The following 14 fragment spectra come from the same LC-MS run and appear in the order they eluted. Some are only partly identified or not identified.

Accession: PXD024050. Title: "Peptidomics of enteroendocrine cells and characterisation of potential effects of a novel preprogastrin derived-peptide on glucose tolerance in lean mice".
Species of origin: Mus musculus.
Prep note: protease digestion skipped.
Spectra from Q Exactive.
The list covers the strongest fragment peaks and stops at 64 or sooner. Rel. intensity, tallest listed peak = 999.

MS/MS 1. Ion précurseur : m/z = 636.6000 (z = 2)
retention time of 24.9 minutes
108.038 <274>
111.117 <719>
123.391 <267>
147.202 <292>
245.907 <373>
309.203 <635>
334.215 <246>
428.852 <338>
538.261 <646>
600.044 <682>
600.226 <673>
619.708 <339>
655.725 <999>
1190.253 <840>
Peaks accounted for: no assignments
Peptide call: no confident match
Measured neutral mass: 1271.185 Da

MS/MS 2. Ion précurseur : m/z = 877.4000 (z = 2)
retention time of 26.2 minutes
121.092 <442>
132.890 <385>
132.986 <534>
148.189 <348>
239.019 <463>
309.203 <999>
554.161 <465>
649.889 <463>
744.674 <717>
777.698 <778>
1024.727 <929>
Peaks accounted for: no assignments
Peptide call: no peptide assigned
Measured neutral mass: 1752.785 Da

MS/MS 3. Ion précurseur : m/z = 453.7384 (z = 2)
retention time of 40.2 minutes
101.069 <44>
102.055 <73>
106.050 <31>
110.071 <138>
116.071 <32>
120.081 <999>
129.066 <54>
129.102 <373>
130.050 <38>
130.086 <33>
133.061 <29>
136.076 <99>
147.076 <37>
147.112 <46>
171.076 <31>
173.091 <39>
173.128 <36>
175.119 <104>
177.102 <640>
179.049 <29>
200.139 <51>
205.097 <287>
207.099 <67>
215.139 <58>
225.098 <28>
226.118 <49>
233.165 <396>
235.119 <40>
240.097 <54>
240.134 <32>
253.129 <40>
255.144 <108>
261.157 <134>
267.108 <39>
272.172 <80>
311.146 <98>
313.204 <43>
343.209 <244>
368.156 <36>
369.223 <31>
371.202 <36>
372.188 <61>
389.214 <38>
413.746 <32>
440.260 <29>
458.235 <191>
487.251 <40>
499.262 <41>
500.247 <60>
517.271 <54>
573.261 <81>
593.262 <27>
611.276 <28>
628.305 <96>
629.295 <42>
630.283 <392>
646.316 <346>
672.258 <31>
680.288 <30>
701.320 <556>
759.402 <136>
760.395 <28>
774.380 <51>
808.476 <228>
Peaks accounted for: no assignments
Peptide call: no reliable match
Measured neutral mass: 905.462 Da

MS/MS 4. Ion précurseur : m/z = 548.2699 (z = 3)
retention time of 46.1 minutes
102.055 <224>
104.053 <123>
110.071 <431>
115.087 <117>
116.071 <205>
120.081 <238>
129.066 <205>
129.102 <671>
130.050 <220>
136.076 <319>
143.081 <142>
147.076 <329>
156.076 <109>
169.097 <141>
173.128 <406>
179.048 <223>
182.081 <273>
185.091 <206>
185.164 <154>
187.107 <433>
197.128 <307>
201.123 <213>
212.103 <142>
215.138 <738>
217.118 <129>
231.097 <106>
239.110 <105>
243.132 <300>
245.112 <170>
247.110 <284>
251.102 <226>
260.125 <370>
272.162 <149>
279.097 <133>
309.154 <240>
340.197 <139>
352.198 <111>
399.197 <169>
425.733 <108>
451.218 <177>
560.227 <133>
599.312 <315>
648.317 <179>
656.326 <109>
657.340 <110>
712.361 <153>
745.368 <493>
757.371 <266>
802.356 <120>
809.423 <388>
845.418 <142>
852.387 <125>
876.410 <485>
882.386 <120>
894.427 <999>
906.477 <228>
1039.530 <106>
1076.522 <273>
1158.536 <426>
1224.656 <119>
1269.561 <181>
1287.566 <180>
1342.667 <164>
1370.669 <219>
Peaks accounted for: no assignments
Peptide call: no reliable match
Measured neutral mass: 1641.788 Da

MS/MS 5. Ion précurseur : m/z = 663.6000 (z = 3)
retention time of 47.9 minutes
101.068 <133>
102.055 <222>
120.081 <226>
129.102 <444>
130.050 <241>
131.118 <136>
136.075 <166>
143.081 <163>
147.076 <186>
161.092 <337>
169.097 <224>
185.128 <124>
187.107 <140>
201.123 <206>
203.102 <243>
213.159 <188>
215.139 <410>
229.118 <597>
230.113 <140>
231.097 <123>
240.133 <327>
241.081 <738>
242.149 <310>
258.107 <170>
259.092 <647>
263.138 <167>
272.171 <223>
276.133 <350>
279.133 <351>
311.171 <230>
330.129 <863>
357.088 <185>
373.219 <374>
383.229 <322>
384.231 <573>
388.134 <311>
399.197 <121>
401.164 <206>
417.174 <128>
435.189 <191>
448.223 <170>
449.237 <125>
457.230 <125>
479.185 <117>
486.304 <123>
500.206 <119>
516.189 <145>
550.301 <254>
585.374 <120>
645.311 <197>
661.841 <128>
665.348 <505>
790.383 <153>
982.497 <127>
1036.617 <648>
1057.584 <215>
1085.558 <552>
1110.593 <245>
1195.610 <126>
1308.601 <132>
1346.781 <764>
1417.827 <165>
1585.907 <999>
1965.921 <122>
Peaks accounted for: no assignments
Peptide call: no confident match
Measured neutral mass: 1987.778 Da

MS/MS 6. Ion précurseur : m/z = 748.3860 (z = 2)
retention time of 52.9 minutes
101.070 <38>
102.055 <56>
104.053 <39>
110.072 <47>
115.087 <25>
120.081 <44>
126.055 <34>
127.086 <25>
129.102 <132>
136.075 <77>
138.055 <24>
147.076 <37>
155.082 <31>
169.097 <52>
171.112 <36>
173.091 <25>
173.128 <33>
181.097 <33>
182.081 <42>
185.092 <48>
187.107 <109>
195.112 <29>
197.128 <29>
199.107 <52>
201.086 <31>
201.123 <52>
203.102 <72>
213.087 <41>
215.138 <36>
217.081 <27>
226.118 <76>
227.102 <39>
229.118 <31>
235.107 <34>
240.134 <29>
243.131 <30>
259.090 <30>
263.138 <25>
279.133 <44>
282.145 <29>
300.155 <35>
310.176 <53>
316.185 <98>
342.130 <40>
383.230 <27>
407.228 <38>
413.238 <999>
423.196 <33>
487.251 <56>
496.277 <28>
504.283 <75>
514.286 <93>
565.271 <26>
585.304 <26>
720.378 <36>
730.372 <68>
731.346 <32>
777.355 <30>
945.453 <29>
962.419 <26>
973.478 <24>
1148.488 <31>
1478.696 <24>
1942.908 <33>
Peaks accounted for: no assignments
Peptide call: no peptide assigned
Measured neutral mass: 1494.757 Da

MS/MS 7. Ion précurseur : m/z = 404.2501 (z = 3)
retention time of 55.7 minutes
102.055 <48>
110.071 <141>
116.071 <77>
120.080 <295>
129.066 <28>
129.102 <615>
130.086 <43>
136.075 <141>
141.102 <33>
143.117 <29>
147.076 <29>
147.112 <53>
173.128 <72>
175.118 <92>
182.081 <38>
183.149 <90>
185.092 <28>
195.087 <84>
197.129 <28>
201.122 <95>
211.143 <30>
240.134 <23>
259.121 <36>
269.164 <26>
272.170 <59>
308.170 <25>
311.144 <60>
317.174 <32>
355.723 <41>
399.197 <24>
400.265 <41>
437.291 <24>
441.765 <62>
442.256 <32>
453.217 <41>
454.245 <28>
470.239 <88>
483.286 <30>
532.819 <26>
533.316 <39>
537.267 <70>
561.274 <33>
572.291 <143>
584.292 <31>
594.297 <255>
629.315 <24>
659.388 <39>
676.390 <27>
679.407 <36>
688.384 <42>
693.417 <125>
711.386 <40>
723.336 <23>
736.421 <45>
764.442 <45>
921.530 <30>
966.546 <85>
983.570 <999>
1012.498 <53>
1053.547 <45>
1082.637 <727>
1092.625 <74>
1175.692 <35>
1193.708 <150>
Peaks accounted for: 175.118 = y1 +R; 272.170 = y2 +P; 400.265 = y3 +K; 355.723 = y6 2+ +PGR; 441.765 = y8 2+ +TA; 983.570 = y9 +T; 1082.637 = y10 +V; 693.417 = y6-NH3; 764.442 = y7-NH3; 966.546 = y9-NH3; 532.819 = y10-H2O 2+; 211.143 = b2-NH3; 483.286 = b5-H2O; 173.128 = internal VT-CO; 201.122 = internal VT
Peptide call: KVTTAPGRKPR - 0.99
Mods: none | Elemental formula: C52H95N19O14 | Cleavages seen: 7 of 10 | Measured neutral mass: 1209.728 Da

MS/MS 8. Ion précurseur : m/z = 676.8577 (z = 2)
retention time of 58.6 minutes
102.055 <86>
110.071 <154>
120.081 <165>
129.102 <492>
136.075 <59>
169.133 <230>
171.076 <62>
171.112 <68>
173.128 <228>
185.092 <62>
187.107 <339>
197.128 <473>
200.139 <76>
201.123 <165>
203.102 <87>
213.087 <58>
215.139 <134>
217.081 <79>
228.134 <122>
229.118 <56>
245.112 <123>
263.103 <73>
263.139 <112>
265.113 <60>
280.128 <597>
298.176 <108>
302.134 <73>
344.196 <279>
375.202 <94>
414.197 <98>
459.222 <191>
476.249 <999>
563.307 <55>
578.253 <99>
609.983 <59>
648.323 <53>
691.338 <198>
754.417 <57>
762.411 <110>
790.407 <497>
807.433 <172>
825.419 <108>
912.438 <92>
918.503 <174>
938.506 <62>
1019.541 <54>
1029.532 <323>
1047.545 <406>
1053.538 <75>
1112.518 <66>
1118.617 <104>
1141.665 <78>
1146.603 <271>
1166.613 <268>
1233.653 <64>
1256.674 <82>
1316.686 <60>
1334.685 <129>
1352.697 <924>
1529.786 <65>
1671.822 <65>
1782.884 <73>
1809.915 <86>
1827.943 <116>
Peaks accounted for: 563.307 = y5; 578.253 = b4; 691.338 = b5 +I; 790.407 = b6 +V; 918.503 = b7 +K; 1047.545 = b8 +E; 1146.603 = b9 +V; 1233.653 = b10 +S; 102.055 = y1-H2O; 1029.532 = b8-H2O; 762.411 = a6; 1118.617 = a9; 1352.697 = precursor; 136.075 = imm Y
Peptide call: RYEEIVKEVST - 0.98
Mods: none | Elemental formula: C59H97N15O21 | Cleavages seen: 7 of 10 | Measured neutral mass: 1351.701 Da

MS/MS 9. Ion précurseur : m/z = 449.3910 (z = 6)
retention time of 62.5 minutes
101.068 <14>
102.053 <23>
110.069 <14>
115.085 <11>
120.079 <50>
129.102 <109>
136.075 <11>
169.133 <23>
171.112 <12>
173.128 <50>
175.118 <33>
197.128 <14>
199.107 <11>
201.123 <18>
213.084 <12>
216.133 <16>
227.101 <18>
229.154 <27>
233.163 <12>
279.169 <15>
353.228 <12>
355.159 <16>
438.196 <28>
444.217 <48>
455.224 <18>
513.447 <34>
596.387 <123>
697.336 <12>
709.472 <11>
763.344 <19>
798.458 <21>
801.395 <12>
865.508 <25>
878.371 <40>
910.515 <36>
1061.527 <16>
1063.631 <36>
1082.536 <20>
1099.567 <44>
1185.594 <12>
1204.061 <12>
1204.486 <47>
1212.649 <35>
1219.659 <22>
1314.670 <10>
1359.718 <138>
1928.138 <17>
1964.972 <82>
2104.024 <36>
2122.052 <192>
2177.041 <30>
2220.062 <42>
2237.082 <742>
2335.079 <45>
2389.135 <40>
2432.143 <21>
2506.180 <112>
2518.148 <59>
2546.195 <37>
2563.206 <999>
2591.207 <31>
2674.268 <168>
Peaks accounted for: no assignments
Peptide call: none found
Measured neutral mass: 2690.302 Da

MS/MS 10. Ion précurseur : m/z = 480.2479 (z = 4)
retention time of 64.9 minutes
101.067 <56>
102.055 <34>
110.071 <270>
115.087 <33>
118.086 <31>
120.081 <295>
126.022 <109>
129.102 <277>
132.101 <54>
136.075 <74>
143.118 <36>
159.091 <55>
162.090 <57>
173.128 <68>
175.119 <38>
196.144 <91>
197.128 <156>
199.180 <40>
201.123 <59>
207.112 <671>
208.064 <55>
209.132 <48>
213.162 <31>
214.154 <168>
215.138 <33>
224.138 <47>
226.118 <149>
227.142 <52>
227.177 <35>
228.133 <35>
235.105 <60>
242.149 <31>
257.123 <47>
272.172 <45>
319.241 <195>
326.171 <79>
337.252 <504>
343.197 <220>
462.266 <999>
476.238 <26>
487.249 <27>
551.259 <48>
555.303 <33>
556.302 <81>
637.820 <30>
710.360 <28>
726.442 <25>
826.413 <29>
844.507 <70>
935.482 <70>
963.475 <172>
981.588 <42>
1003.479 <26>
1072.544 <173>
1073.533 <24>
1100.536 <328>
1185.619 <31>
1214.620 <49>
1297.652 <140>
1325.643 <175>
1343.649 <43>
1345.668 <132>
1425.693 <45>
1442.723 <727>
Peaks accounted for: 118.086 = y1 +V; 343.197 = y3 +PQ; 637.820 = y10 2+; 1345.668 = y11 +A; 1442.723 = y12 +P; 235.105 = b2 +SF; 228.133 = y2-H2O; 326.171 = y3-NH3; 1425.693 = y12-NH3; 207.112 = a2; 102.055 = imm E; 110.071 = imm H; 120.081 = imm F
Peptide call: SFQLPAERFPQHHPQV - 0.90
Mods: none | Elemental formula: C88H128N26O23 | Cleavages seen: 6 of 15 | Measured neutral mass: 1916.962 Da

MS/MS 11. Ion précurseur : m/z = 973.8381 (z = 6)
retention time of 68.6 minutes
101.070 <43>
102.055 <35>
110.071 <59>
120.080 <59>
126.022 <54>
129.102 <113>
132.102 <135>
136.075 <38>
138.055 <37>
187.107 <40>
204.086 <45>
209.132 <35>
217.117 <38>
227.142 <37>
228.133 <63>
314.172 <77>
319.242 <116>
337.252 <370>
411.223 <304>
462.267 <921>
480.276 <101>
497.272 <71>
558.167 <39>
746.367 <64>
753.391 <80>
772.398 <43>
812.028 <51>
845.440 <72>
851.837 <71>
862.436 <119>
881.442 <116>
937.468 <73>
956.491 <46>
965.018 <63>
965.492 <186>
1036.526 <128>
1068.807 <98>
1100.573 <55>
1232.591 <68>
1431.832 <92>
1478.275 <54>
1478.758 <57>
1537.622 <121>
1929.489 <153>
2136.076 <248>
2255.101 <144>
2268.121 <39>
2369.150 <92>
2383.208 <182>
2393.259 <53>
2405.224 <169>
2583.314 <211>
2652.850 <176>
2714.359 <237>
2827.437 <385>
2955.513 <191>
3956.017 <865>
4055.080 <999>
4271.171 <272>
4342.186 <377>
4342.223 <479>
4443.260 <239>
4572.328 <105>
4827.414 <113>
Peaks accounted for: no assignments
Peptide call: unknown
Measured neutral mass: 5836.985 Da

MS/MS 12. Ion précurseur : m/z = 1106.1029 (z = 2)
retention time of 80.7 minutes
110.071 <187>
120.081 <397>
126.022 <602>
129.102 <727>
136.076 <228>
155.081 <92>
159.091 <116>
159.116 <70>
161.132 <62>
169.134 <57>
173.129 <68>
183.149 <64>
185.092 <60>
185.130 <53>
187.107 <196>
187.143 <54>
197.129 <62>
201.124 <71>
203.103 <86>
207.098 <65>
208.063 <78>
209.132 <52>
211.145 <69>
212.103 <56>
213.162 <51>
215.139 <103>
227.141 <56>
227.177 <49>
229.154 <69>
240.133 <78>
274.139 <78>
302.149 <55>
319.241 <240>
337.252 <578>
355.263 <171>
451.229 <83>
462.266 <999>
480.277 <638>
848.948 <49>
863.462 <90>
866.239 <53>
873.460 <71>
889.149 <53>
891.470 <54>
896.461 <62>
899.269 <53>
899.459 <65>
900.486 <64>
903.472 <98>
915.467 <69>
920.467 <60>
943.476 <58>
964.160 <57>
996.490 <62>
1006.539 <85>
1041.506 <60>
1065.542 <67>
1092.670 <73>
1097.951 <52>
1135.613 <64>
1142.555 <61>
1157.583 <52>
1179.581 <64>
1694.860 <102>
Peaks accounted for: no assignments
Peptide call: unidentified
Measured neutral mass: 2210.191 Da

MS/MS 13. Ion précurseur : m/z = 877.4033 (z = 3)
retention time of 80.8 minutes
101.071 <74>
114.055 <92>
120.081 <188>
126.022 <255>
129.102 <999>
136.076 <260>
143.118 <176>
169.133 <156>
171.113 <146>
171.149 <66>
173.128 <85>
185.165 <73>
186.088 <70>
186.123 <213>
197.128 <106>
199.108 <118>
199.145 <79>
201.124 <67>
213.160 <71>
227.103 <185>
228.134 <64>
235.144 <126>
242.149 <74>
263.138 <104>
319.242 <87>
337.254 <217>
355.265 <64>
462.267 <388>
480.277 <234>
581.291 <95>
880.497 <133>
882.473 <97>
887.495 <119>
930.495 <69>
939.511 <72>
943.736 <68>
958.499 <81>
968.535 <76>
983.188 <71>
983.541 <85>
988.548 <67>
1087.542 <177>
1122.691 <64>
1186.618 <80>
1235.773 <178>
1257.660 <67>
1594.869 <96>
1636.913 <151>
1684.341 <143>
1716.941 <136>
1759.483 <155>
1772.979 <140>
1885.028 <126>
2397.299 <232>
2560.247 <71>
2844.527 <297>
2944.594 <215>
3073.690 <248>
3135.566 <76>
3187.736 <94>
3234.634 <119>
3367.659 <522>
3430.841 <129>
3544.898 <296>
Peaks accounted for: 462.267 = y4; 186.123 = b3 2+ +TLR; 930.495 = b7; 201.124 = y2-H2O; 197.128 = b2-H2O
Peptide call: TLRHERHTSDDDDMESRSSRVT - 0.55
Measured neutral mass: 2629.188 Da

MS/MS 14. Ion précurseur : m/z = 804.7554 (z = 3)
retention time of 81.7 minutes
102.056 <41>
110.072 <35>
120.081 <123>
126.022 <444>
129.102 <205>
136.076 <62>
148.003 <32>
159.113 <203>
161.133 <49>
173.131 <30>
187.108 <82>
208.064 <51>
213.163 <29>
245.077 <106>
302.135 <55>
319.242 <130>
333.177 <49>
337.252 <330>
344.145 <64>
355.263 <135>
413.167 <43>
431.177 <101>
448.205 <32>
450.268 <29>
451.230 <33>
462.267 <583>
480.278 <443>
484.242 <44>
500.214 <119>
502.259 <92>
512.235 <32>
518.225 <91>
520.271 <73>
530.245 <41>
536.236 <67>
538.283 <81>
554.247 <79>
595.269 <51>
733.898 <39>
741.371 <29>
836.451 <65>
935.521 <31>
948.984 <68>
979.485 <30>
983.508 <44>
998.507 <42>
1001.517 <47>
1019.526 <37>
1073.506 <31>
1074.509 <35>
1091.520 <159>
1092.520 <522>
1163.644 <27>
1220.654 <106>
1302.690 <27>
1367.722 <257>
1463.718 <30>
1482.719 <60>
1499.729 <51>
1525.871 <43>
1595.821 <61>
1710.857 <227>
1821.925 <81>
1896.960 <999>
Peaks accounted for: no assignments
Peptide call: unknown
Measured neutral mass: 2411.244 Da